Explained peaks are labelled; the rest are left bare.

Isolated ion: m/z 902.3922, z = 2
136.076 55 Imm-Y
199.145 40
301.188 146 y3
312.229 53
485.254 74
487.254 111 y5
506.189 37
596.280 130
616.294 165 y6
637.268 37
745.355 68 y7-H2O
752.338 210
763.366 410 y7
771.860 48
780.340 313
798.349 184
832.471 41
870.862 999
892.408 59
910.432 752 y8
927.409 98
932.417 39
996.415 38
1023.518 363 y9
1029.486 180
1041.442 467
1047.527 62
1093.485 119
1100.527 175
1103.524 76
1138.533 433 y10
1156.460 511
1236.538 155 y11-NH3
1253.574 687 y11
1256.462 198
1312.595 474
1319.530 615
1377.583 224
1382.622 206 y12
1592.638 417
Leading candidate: YSGNEDDLFFEADGPK
Probability correct: 99%
Modified residues: none
Elemental formula: C80H110N18O30
Theoretical neutral mass: 1802.7635 Da
Error: +3.5 ppm
Share of listed intensity explained: 37%
Bond coverage: 9 of 15
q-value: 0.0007
From protein: Interleukin-1 beta (IL1B, P01584)
Position in protein: 15-30
Species: Homo sapiens
Observed mass: 1802.770 Da
Peptide ends: one end was not made by the enzyme
Order not shown by the fragments: Y1-N4, A12-D13, G14-K16

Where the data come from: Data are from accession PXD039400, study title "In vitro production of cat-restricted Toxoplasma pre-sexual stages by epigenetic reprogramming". The study's record names Homo sapiens and Toxoplasma gondii RH. The sample: strain: RH AP2XII-1 mAID / AP2XI-2 mAID; material: infected human foreskin fibroblast cells; genotype: AP2XII-1 and AP2XI-2 conditional double knockdown (auxin-inducible degron); treatment: indole-3-acetic acid (AP2 depletion); time: 48 h; medium: DMEM with 10% fetal bovine serum. Protease used: trypsin. The peptides were measured on Q Exactive HF.